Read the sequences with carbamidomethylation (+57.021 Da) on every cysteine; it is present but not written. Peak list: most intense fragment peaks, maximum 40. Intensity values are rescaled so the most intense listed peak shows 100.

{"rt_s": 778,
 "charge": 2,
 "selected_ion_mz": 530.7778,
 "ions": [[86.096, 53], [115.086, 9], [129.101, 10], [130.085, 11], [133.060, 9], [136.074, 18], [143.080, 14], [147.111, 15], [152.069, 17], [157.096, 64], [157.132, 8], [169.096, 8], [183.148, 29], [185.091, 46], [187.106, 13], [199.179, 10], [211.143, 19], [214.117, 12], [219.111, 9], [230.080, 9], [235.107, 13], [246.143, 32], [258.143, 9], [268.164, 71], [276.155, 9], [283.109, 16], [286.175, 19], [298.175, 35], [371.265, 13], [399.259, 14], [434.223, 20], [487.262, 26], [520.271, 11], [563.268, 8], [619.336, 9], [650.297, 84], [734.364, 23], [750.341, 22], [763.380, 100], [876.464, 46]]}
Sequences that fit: {"SPIISESAEK": "99%"}
Calculated monoisotopic mass: 1059.5448 Da; Error: -3.5 ppm; Intensity explained: 61%; Bonds covered: 8 of 9; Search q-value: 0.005; Precursor neutral mass: 1059.541 Da; Residues the ladder does not order: S7-A8
Peak identities: y7 (763.380), y6 (650.297), a2 (157.096), immonium L/I (86.096), b2 (185.091), y8 (876.464), b3 (298.175), internal PI-CO (183.148), y9^2 (487.262), y4 (434.223), internal PI (211.143), y1 (147.111), y1-NH3 (130.085), y1-H2O (129.101), y2 (276.155), y2-H2O (258.143), y5 (563.268)

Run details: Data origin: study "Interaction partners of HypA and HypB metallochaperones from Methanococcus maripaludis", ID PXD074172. Sample source (organism): Methanococcus maripaludis. Conditions of this sample: material: Strep-Tactin affinity-purified protein complexes. Digestion: trypsin. The experiment used Orbitrap Fusion Lumos as its mass spectrometer.